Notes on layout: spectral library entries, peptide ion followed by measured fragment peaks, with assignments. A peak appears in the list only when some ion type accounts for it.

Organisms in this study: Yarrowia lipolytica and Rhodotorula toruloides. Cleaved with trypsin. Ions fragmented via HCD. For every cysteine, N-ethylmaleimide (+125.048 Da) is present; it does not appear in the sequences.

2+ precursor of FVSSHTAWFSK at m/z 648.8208
'110.070','9' = Imm-H
'120.080','65' = Imm-F
'129.101','13' = y1-18
'130.086','8' = y1-17
'147.112','17' = y1
'159.112','21' = internal-VS-28
'187.106','6' = internal-VS
'219.148','100' = a2
'234.143','25' = y2
'247.143','37' = b2
'334.175','5' = b3
'381.213','17' = y3
'429.714','6' = y7-18^2
'438.719','16' = y7^2
'516.748','14' = y9-18^2
'525.752','44' = y9^2
'567.289','8' = y4
'575.286','13' = y10^2
'638.326','11' = y5
'639.819','21' = p-18^2
'640.311','5' = p-17^2
'730.346','11' = b7
'739.373','24' = y6
'876.431','17' = y7
'916.432','14' = b8
'963.459','13' = y8
'1032.487','7' = y9-18
'1050.487','98' = y9
'1063.497','10' = b9
ID confidence: 0.99

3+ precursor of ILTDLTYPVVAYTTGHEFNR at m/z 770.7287
'136.075','3' = Imm-Y
'169.133','3' = internal-PV-28
'171.149','2' = internal-VV-28
'175.118','2' = y1
'187.144','2' = internal-LT-28
'197.128','6' = internal-PV
'199.146','2' = internal-VV
'199.180','38' = a2
'215.139','4' = internal-LT
'217.082','5' = internal-TD
'227.175','25' = b2
'237.123','3' = internal-TY-28
'265.119','2' = internal-TY
'296.197','4' = internal-PVV
'312.156','5' = internal-LTD-18
'328.223','4' = b3
'330.166','12' = internal-LTD
'360.193','3' = internal-YPV
'367.234','3' = internal-PVVA
'415.256','3' = a4
'425.242','3' = b4-18
'431.214','6' = internal-TDLT
'436.232','2' = y3
'443.250','12' = b4
'459.259','2' = internal-YPVV
'528.340','3' = a5
'530.295','2' = internal-PVVAY
'538.327','2' = b5-18
'556.334','3' = b5
'562.754','2' = y9^2
'565.273','3' = y4
'598.277','3' = y10^2
'631.346','2' = internal-PVVAYT
'639.368','3' = b6-18
'647.812','10' = y11^2
'697.347','2' = y12^2
'702.334','4' = y5
'736.866','3' = y13-18^2
'745.874','100' = y13^2
'759.353','8' = y6
'764.727','20' = p-18^3
'802.435','2' = b7-18
'818.395','2' = y14-18^2
'827.404','50' = y14^2
'860.402','9' = y7
'877.929','42' = y15^2
'925.464','1' = y16-18^2
'934.472','18' = y16^2
'961.447','16' = y8
'982.981','3' = y17-18^2
'991.985','18' = y17^2
'1033.499','7' = y18-18^2
'1042.507','54' = y18^2
'1099.048','6' = y19^2
'1124.512','19' = y9
'1195.546','32' = y10
'1294.615','16' = y11
'1393.676','4' = y12
'1490.734','46' = y13
'1653.789','4' = y14
ID confidence: 0.99

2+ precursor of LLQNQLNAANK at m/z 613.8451
'129.101','15' = y1-18
'130.085','3' = y1-17
'147.112','12' = y1
'199.179','74' = a2
'227.174','31' = b2
'242.149','12' = internal-LQ
'243.108','12' = internal-QN
'244.128','5' = y2-17
'261.154','23' = y2
'332.192','21' = y3
'355.233','16' = b3
'356.192','7' = internal-LQN
'370.210','2' = internal-LNAA
'371.166','5' = internal-QNQ
'403.229','21' = y4
'452.250','3' = b4-17
'469.274','10' = b4
'484.251','5' = internal-LQNQ
'492.249','13' = y9-17^2
'500.242','5' = y5-17
'500.761','34' = y9^2
'517.272','42' = y5
'548.788','6' = y10-17^2
'557.302','16' = y10^2
'580.307','8' = b5-17
'597.337','6' = b5
'605.330','11' = p-17^2
'630.356','43' = y6
'693.398','3' = b6-17
'710.419','4' = b6
'741.389','11' = y7-17
'758.412','25' = y7
'855.431','9' = y8-17
'872.456','100' = y8
'878.478','4' = b8-17
'895.492','3' = b8
'983.487','43' = y9-17
'1000.513','80' = y9
'1113.594','11' = y10
ID confidence: 0.99

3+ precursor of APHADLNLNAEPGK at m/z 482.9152
'110.071','3' = Imm-H
'129.102','5' = y1-18
'130.086','7' = y1-17
'147.112','17' = y1
'186.086','2' = internal-NA
'186.123','3' = y2-18
'200.139','3' = internal-LN-28
'204.134','10' = y2
'209.104','2' = internal-HA
'228.134','6' = internal-LN
'235.118','4' = internal-PH
'283.176','6' = y3-18
'301.187','100' = y3
'306.155','4' = b3
'324.129','4' = internal-HAD
'351.663','8' = b7-17^2
'360.177','7' = b7^2
'364.700','3' = y7^2
'377.192','2' = b4
'408.202','2' = b8-17^2
'412.218','13' = y4-18
'416.716','4' = b8^2
'421.185','4' = internal-PHAD
'430.229','8' = y4
'437.212','3' = internal-HADL
'465.228','7' = b9-17^2
'474.207','3' = b5-18
'477.239','3' = p-17^3
'492.220','9' = b5
'501.266','31' = y5
'509.257','3' = b10^2
'577.304','4' = a6
'598.282','15' = y6-17
'605.303','15' = b6
'615.308','45' = y6
'631.310','3' = y12-17^2
'648.307','4' = internal-PHADLN
'691.350','4' = a7
'702.321','11' = b7-17
'711.363','5' = y7-17
'719.346','63' = b7
'728.391','9' = y7
'815.397','4' = b8-17
'832.425','12' = b8
'929.450','3' = b9-17
ID confidence: 0.99